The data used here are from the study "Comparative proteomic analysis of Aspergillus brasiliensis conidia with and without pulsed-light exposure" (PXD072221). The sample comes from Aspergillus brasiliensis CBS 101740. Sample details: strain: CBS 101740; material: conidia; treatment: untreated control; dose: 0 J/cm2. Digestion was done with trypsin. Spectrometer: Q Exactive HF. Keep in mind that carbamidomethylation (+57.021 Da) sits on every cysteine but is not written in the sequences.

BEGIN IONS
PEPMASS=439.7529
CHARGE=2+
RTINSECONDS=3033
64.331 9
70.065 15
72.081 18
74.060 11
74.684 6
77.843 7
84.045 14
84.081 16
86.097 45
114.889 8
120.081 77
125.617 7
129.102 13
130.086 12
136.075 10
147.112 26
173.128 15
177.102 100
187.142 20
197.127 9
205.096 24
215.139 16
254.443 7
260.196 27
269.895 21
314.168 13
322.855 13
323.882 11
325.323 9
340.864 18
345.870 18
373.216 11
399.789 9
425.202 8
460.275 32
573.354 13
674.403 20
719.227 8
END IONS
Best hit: GFTLAELK
Confidence: 99%
Mods: none
Calculated monoisotopic mass: 877.4909 Da
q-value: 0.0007
Protein: 60S ribosomal protein L13 (ASPBRDRAFT_49821, A0A1L9UYP9)
Residues: 74-81
Precursor neutral mass: 877.491 Da
Order not fixed by the main ion series: G1-F2, A5-E6
Labelled peaks: immonium T 74.060 | immonium E-H2O 84.045 | immonium K-NH3 84.081 | immonium L/I 86.097 | immonium F 120.081 | y1-H2O 129.102 | y1-NH3 130.086 | y1 147.112 | a2 177.102 | internal TL-CO 187.142 | internal TL-H2O 197.127 | b2 205.096 | internal TL 215.139 | y2 260.196 | internal LAE 314.168 | y4 460.275 | y5 573.354 | y6 674.403